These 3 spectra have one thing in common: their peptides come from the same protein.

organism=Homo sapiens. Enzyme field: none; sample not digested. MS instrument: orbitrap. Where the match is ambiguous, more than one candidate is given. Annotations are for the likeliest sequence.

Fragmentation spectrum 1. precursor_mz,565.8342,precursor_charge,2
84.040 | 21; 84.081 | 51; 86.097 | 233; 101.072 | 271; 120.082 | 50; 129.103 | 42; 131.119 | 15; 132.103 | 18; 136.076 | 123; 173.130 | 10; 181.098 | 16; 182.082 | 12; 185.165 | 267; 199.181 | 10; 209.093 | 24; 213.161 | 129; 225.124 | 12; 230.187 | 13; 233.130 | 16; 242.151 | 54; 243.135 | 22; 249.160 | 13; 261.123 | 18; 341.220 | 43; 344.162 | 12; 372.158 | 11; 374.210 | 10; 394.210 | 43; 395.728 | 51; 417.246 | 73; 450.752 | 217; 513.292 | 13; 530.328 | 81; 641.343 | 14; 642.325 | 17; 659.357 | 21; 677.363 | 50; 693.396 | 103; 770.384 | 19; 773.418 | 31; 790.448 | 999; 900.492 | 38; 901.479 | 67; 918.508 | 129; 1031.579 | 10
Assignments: y1 = 132.103; y3 = 417.246; y4 = 530.328; y5 = 693.396; y6 = 790.448; y6^2 = 395.728; y7 = 918.508; b2 = 213.161; b3 = 341.220; y2-H2O = 243.135; y6-NH3 = 773.418; y7-H2O = 900.492; y7-NH3 = 901.479; y7-H2O^2 = 450.752; a2 = 185.165; int. PY-CO = 233.130; int. LQ = 242.151; int. PY = 261.123; int. PYL = 374.210; int. PYLRE = 659.357; imm(L/I) = 86.097; imm(Q) = 101.072; imm(Y) = 136.076
Best candidate: VLQPYLREL, high, 99%

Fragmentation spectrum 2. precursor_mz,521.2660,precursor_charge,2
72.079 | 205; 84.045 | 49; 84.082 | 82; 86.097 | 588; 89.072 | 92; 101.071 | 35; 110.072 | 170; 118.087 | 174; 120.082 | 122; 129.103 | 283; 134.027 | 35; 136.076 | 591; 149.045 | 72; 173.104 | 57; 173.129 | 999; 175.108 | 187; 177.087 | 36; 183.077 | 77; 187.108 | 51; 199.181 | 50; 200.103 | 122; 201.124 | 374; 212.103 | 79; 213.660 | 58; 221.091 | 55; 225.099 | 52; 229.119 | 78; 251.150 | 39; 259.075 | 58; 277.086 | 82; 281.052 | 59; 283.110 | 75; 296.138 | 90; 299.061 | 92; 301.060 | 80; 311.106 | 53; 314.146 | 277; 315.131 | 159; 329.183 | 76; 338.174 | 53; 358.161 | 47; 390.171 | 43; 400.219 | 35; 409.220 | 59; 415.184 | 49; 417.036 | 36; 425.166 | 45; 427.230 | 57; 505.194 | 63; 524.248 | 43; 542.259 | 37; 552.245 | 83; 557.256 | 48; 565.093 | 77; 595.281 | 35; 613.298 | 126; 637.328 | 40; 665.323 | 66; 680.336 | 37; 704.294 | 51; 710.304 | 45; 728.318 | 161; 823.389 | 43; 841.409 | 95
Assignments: y2 = 177.087; y3 = 314.146; y4 = 427.230; y5 = 542.259; y6 = 613.298; y7 = 728.318; y8 = 841.409; b2 = 201.124; y3-H2O = 296.138; y4-H2O = 409.220; y5-H2O = 524.248; y6-H2O = 595.281; y7-H2O = 710.304; y8-H2O = 823.389; a2 = 173.129; int. HS = 225.099; int. LD = 229.119; int. IH = 251.150; int. LDAD = 415.184; imm(L/I) = 86.097; imm(H) = 110.072
Best candidate: SLLDADIHSA, high, 99%

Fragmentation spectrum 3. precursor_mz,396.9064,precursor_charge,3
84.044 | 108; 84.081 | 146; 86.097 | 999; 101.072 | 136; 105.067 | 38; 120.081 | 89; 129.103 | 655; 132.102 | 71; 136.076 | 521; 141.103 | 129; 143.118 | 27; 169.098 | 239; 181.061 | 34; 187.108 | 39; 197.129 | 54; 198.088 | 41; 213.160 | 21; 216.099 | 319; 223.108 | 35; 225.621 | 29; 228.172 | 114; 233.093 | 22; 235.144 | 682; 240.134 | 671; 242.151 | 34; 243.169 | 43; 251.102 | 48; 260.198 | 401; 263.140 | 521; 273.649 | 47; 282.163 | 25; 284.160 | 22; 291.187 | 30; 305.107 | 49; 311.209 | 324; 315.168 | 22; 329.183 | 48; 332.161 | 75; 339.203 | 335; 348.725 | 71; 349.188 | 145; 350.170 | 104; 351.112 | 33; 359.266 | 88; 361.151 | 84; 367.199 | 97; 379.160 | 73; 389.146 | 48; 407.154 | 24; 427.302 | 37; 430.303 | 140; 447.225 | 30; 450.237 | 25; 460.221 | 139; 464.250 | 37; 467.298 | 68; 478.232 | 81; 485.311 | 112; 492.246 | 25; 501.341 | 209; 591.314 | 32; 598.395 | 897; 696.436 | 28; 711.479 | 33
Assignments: y1 = 132.102; y2 = 260.198; y3 = 359.266; y4 = 430.303; y5 = 501.341; y6 = 598.395; y7 = 711.479; b2 = 263.140; b3 = 350.170; b4 = 478.232; b5 = 591.314; y2-NH3 = 243.169; y6-NH3^2 = 291.187; b3-H2O = 332.161; b4-H2O = 460.221; a2 = 235.144; a4 = 450.237; int. PA-CO = 141.103; int. PA = 169.098; int. SQ-H2O = 198.088; int. SQ = 216.099; int. YS-CO = 223.108; int. VK = 228.172; int. YS-H2O = 233.093; int. PAA = 240.134; int. QI = 242.151; int. YS = 251.102; int. SQI = 329.183; int. QIP = 339.203; int. YSQ-H2O = 361.151; int. YSQ = 379.160; int. PAAVK = 467.298; int. YSQI = 492.246; imm(Q-NH3) = 84.044; imm(K-NH3) = 84.081; imm(L/I) = 86.097; imm(Q) = 101.072; imm(Y) = 136.076
Best candidate: VYSQIPAAVKL, high, 99%

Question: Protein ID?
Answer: E3 ubiquitin-protein ligase UBR5 (UBR5, O95071).